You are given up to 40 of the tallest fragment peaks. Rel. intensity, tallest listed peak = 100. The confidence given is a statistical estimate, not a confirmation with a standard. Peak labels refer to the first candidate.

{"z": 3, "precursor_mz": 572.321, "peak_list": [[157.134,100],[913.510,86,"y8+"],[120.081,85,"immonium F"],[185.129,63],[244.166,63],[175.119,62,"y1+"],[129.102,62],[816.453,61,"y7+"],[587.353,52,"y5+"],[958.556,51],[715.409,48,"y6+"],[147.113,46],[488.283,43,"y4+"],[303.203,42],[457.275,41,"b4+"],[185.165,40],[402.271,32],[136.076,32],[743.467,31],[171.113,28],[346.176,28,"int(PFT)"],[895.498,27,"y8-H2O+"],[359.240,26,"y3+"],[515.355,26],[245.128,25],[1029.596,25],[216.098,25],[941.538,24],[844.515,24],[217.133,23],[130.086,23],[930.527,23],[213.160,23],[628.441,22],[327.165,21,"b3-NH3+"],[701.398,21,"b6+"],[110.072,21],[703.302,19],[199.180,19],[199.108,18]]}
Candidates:
#1 KNTIPFTPTQVEAIR	0.99
Mods: none
Molecular formula: C77H127N21O23
Monoisotopic mass: 1713.9414 Da
Backbone bonds with an ion: 9 of 14
From protein: RNA helicase aquarius (LOC118275815, A0A9R0EUE9)
Residues: 794-808
Observed mass: 1713.941 Da

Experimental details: Species listed for the study: Spodoptera frugiperda and Trichoplusia ni. The sample: strain: Sf21; material: cells; extract: tryptic peptides, high pH reversed-phase prefractionated; method: MaxQuant Andromeda peak list, HCD FTMS. Digestion of the proteins employed trypsin. Processing: isotope clusters collapsed and converted to charge 1; other peaks left as measured.